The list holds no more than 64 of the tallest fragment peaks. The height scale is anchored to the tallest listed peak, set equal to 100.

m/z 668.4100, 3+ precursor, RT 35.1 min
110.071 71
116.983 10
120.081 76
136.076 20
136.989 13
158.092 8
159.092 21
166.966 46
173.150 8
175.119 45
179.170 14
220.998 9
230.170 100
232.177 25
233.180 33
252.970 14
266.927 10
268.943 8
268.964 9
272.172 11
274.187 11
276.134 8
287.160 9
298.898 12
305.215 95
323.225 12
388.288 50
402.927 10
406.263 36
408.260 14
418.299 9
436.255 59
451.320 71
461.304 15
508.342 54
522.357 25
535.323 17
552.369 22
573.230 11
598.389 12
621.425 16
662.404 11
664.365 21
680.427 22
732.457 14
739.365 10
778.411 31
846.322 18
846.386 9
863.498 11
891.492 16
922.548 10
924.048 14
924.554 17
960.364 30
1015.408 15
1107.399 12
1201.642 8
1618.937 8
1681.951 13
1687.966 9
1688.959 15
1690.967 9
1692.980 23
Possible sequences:
1. [TMTpro]-MVENIK[TMTpro]QTK[TMTpro] (confidence 0.99)
Mods: a TMTpro tag on the N-terminus, a TMTpro tag on K6 and a TMTpro tag on K9
Monoisotopic mass: 2002.2067 Da
Precursor mass error: +0.7 ppm
Explained intensity: 27%
Backbone bonds with an ion: 8 of 8
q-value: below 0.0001
Organism: Homo sapiens
Explained peaks:
110.071 71 unassigned
116.983 10 unassigned
120.081 76 unassigned
136.076 20 unassigned
136.989 13 unassigned
158.092 8 unassigned
159.092 21 unassigned
166.966 46 unassigned
173.150 8 unassigned
175.119 45 unassigned
179.170 14 unassigned
220.998 9 unassigned
230.170 100 unassigned
232.177 25 unassigned
233.180 33 unassigned
252.970 14 unassigned
266.927 10 unassigned
268.943 8 unassigned
268.964 9 unassigned
272.172 11 unassigned
274.187 11 unassigned
276.134 8 unassigned
287.160 9 unassigned
298.898 12 unassigned
305.215 95 whole tag
323.225 12 unassigned
388.288 50 unassigned
402.927 10 unassigned
406.263 36 unassigned
408.260 14 a1
418.299 9 unassigned
436.255 59 b1
451.320 71 y1
461.304 15 unassigned
508.342 54 unassigned
522.357 25 unassigned
535.323 17 b2
552.369 22 y2
573.230 11 unassigned
598.389 12 unassigned
621.425 16 unassigned
662.404 11 b6(2+)
664.365 21 b3
680.427 22 y3
732.457 14 unassigned
739.365 10 unassigned
778.411 31 b4
846.322 18 unassigned
846.386 9 unassigned
863.498 11 a5
891.492 16 b5
922.548 10 unassigned
924.048 14 unassigned
924.554 17 unassigned
960.364 30 unassigned
1015.408 15 unassigned
1107.399 12 unassigned
1201.642 8 unassigned
1618.937 8 unassigned
1681.951 13 unassigned
1687.966 9 unassigned
1688.959 15 unassigned
1690.967 9 unassigned
1692.980 23 unassigned

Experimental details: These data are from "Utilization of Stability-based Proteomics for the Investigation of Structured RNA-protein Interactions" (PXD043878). Sampled organism(s): Homo sapiens. The sample was digested using trypsin. The spectra come from Orbitrap Exploris 480, and fragmentation was by HCD.